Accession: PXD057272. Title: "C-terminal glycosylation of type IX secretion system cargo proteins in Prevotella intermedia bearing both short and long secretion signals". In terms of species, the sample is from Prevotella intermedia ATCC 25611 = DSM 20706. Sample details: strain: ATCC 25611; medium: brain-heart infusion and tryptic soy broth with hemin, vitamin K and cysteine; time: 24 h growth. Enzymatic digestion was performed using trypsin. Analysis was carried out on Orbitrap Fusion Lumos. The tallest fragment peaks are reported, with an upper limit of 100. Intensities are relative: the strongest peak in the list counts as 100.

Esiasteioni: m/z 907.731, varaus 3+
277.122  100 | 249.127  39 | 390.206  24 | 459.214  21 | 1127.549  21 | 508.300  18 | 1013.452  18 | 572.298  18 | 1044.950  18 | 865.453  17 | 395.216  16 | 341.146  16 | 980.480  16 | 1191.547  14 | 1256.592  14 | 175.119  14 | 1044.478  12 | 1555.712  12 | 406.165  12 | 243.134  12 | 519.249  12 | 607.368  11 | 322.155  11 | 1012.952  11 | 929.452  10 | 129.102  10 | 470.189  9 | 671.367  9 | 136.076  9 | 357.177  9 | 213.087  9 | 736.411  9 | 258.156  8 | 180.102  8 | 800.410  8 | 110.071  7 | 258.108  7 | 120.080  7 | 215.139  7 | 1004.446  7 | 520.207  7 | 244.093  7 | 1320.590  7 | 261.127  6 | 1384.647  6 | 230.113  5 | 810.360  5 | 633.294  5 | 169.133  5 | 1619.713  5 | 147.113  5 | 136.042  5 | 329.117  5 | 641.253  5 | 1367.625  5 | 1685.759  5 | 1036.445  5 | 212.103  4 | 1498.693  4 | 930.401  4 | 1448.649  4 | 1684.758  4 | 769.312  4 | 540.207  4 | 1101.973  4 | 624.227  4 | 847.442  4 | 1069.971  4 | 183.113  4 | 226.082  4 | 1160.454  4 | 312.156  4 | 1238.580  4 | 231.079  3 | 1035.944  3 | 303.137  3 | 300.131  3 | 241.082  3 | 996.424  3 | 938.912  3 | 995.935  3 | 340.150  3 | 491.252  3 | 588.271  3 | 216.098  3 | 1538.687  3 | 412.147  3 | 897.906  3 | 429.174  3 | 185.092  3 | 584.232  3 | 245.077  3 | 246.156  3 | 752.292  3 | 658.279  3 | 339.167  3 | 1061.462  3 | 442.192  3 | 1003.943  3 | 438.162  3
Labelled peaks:
175.12 → y1
322.16 → y2
459.21 → y3
230.11 → y3++
572.30 → y4
671.37 → y5
800.41 → y6
929.45 → y7
1044.48 → y8
1191.55 → y9
1320.59 → y10
1448.65 → y11
1619.71 → y13
810.36 → y13++
938.91 → y15++
996.42 → y16++
1044.95 → y17++
1101.97 → y18++
277.12 → b2
390.21 → b3
519.25 → b4
633.29 → b5
258.16 → y2-CH4SO
395.22 → y3-CH4SO
442.19 → y3-NH3
508.30 → y4-CH4SO
607.37 → y5-CH4SO
736.41 → y6-CH4SO
865.45 → y7-CH4SO
980.48 → y8-CH4SO
1127.55 → y9-CH4SO
1256.59 → y10-CH4SO
1384.65 → y11-CH4SO
1498.69 → y12-CH4SO
1555.71 → y13-CH4SO
1684.76 → y14-CH4SO
930.40 → y15-NH3++
1012.95 → y17-CH4SO++
1035.94 → y17-H2O++
1036.45 → y17-NH3++
1069.97 → y18-CH4SO++
249.13 → a2
491.25 → a4
185.09 → int(PD-CO)
212.10 → int(NP)
213.09 → int(PD)
215.14 → int(LE-CO)
216.10 → int(EN-CO)
226.08 → int(EN-H2O)
243.13 → int(LE)
244.09 → int(EN)
245.08 → int(DE)
258.11 → int(QE)
300.13 → int(GNQ)
339.17 → int(LEN-H2O)
341.15 → int(ENP)
357.18 → int(LEN)
406.17 → int(M(+31.99)LE)
429.17 → int(QEGN)
470.19 → int(PDQE)
520.21 → int(M(+31.99)LEN)
641.25 → int(PDQEGN)
110.07 → imm(H)
120.08 → imm(F)
1013.45 → y17-CH4SO++ iso1
1685.76 → y14-CH4SO iso1
Top hit: IM(+31.99)LENPDQEGNQEFDEEVLHM(+15.99)R, strong
Elemental formula: C112H173N31O44S2; Bond coverage: 18 of 21; Taxon: Prevotella intermedia; Residues whose order the peaks leave open: I1-M2, Q8-E9, G10-N11